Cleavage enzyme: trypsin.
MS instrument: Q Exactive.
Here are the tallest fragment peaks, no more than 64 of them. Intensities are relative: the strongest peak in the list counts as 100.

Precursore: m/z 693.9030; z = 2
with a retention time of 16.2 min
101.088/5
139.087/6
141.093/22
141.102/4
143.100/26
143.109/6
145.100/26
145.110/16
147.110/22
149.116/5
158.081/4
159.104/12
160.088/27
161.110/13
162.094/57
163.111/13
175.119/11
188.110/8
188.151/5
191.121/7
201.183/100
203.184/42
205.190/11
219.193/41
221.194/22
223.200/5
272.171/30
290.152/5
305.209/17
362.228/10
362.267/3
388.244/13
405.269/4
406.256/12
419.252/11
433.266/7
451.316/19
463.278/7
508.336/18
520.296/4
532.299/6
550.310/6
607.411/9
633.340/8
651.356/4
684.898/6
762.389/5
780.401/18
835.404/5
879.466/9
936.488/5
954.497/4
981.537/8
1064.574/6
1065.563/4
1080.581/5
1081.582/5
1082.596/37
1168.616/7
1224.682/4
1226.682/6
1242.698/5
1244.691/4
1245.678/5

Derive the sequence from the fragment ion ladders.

From precursor m/z 693.9030 and charge 2+, the neutral mass comes to 1385.791 Da.

Here is the y series, read from the C-terminus and starting from water plus a proton (19.018):
y1 451.316: +432.298 = K(+304.21)
y2 508.336: +57.020 = G
y3 607.411: +99.075 = V
y 981.537: +374.126 = an unread stretch
Delta (MH+ - last y): 405.26 = T with the terminal +304.21

b ladder, starting at 1.007 for a proton, read from the N-terminus:
b1 406.256: +405.249 = T with the terminal +304.21
b2 463.278: +57.022 = G
b3 550.310: +87.032 = S
b4 651.356: +101.046 = T
b5 780.401: +129.045 = E
b6 879.466: +99.065 = V
b7 936.488: +57.022 = G
Taking water and the last b ion from MH+ leaves 432.30 = K(+304.21)

Record: peptide [iTRAQ8plex]-TGSTEVGK[iTRAQ8plex], matched; mass 1385.798 Da, calculated.

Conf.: 99%
What each peak is: 451.316 -> y1, 508.336 -> y2, 780.401 -> b5, 305.209 -> whole tag, 406.256 -> b1, 419.252 -> y5²⁺, 879.466 -> b6, 607.411 -> y3, 633.340 -> b4-H2O, 981.537 -> y7, 463.278 -> b2, 532.299 -> b3-H2O, 550.310 -> b3, 684.898 -> parent-H2O²⁺, 936.488 -> b7, 762.389 -> b5-H2O, 651.356 -> b4